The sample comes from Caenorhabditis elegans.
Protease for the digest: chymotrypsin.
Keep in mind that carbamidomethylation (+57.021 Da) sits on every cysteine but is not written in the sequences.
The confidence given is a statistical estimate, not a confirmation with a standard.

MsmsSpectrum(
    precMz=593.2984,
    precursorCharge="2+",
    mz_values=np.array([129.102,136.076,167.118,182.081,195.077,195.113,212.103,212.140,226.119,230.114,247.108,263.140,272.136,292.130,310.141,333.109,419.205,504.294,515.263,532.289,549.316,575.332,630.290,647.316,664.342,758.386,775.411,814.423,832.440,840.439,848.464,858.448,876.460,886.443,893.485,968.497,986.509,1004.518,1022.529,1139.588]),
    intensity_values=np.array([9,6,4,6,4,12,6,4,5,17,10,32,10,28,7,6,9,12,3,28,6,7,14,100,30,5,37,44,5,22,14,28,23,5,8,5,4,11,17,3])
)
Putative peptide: RDFLDKTQY
Probability: 99%
Mods: none
Formula: C53H80N14O17
Monoisotopic mass: 1184.5826 Da
Precursor mass error: -0.3 ppm
Intensity explained: 61%
Backbone bonds with an ion: 7 of 8
Species: Caenorhabditis elegans
Precursor neutral mass: 1184.582 Da
Order taken from the database: R1-D2
Annotated peaks:
* 136.076 = immonium Y
* 182.081 = y(1)
* 212.103 = int. TQ-H2O
* 230.114 = int. TQ
* 272.136 = b(2)
* 292.130 = y(2)-H2O
* 310.141 = y(2)
* 419.205 = b(3)
* 504.294 = a(4)
* 515.263 = b(4)-NH3
* 532.289 = b(4)
* 630.290 = b(5)-NH3
* 647.316 = b(5)
* 758.386 = b(6)-NH3
* 775.411 = b(6)
* 848.464 = a(7)
* 858.448 = b(7)-H2O
* 876.460 = b(7)
* 986.509 = b(8)-H2O
* 1004.518 = b(8)